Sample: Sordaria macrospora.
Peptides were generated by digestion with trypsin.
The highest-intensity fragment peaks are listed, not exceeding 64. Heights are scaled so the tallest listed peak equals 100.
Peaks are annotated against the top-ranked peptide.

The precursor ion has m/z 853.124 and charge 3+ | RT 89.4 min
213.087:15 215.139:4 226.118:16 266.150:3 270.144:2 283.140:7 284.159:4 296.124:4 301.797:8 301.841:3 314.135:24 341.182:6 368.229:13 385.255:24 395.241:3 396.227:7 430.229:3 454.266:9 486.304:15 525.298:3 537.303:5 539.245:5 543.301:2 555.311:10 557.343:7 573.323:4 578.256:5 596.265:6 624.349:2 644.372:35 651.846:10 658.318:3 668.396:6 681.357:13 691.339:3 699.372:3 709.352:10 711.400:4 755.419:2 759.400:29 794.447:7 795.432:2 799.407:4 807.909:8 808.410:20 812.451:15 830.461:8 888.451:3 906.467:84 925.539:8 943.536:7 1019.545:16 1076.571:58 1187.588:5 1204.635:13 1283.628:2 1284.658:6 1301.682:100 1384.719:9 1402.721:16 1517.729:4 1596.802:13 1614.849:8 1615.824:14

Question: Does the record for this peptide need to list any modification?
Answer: The answer is no.

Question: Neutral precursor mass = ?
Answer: Subtract 1.00728 from the m/z and multiply the result by 3: 2556.350 Da.

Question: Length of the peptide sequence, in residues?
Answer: Number of residues: 25.

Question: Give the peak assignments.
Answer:
213.087,PD internal
215.139,b2
226.118,PQ internal
270.144,ATP internal
283.140,PQG internal
284.159,b3-H2O
296.124,PDT-H2O internal
314.135,PDT internal
368.229,y3-NH3
385.255,y3
396.227,PQGI internal
486.304,y4
539.245,PDTPQ internal
555.311,b6-H2O
557.343,y5
573.323,b6
596.265,PDTPQG internal
644.372,y6
658.318,PQGIFD internal
668.396,b7-H2O
759.400,y7
807.909,y15^2
812.451,b9-H2O
830.461,b9
888.451,y8-H2O
906.467,y8
925.539,b10-H2O
1019.545,y9
1076.571,y10
1204.635,y11
1284.658,y12-NH3
1301.682,y12
1384.719,y13-H2O
1402.721,y13
1596.802,y15-H2O

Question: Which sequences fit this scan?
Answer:
1. LTSVTALSGIPDTPQGIFDSATPIR	0.99

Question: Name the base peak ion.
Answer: m/z 1301.682 corresponds to y12, i.e. the last 12 residues (PQGIFDSATPIR), charge 1+.

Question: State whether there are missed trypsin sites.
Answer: None.

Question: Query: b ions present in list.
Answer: b2, b6 and b9.